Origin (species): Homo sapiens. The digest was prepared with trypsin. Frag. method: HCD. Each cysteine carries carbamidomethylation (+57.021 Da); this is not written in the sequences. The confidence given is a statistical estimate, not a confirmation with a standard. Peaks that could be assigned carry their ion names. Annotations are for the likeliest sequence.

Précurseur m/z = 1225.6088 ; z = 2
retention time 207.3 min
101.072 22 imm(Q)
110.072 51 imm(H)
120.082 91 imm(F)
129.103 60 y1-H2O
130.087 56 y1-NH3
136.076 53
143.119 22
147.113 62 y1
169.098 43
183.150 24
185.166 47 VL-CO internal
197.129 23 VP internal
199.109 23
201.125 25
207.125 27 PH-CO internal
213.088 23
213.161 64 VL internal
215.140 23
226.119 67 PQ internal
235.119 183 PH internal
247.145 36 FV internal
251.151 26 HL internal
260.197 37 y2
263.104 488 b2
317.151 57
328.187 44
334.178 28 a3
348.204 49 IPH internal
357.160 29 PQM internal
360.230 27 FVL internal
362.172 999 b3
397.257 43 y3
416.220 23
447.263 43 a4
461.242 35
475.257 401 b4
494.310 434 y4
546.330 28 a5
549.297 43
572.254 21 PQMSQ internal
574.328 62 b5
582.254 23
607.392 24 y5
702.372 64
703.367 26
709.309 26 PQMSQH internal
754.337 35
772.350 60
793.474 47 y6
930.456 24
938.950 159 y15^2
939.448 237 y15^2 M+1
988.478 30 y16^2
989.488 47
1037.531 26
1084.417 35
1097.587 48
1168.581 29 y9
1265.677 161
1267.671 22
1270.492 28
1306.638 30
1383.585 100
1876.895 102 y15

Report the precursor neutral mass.
Result 2449.203 Da; calc: (m/z − 1.00728) × 2.

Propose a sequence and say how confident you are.
- DFVLVPQMSQHMEDWIPHLK (0.99)